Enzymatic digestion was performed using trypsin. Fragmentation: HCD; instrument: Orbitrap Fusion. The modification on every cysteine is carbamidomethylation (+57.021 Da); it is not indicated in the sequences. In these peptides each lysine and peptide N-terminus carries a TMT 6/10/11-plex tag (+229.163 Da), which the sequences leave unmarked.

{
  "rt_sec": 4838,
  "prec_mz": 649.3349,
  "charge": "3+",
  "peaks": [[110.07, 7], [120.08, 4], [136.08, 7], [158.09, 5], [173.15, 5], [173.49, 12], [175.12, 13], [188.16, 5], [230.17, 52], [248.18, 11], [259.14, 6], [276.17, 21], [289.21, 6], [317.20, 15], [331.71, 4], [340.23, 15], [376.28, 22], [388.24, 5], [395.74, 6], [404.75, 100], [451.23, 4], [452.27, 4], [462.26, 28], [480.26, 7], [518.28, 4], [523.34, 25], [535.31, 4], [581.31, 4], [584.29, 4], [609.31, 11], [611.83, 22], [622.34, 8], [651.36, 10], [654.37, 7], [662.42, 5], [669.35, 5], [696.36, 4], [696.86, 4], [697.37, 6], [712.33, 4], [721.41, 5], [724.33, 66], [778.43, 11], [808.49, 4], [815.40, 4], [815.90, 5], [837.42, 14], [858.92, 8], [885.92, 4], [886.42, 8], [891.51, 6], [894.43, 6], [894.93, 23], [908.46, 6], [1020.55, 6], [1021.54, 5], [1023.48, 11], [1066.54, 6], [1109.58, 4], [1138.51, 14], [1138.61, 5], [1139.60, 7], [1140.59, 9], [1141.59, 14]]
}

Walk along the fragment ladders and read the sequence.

The uncharged mass of the precursor at m/z 649.3349 (3+) is 1944.983 Da.

The y series goes from the C-terminus, and its starting value is water plus a proton (19.018):
y1 376.28: +357.26 = K(+229.16)
y2 523.34: +147.06 = F
y4 808.49: +285.15 = maybe E + R, or V + W; order not shown
y 1109.58: +301.09 = maybe D + W; order not shown
Taking the last y ion from MH+ leaves 836.41 = a gap, left open

b ladder, starting at 1.007 for a proton, read from the N-terminus:
b1 317.20: +316.19 = S with the terminal +229.16
b2 480.26: +163.06 = Y
b3 609.31: +129.05 = E
b4 724.33: +115.02 = D
b5 837.42: +113.09 = L/I
b 1023.48: +186.06 = maybe W, or A + D, or E + G; order not shown
b 1138.51: +115.03 = D

Reading, N- to C-terminus: SYEDL[186.06 Da]D[285.15 Da]FK (unresolved stretches are given as masses). L stands for leucine or isoleucine, which have the same mass.

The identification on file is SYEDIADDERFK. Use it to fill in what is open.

186.06 Da is AD, whose residues add up to 186.064.
285.15 Da is ER, whose residues add up to 285.144.
Calculated mass 1944.983 Da; observed 1944.983 Da.

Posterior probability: 99%
Interpreted peaks:
y1	376.28
y2	523.34
y3++	340.23
y4	808.49
y4++	404.75
y5++	462.26
y7	1109.58
y8++	611.83
y9++	669.35
y11++	815.40
b1	317.20
b2	480.26
b3	609.31
b4	724.33
b5	837.42
b7	1023.48
b8	1138.51
b10++	712.33
y3-NH3	662.42
y3-NH3++	331.71
y4-H2O++	395.74
a1	289.21
a2	452.27
a3	581.31
imm. F	120.08
imm. Y	136.08
tag ion	230.17
y11++ M+1	815.90
Probably co-isolated: SAFSVGLETR [z=2] - y1 175.12, y2 276.17, b2 388.24, b3 535.31, b4 622.34, b5 721.41, b6 778.43, b7 891.51, b8 1020.55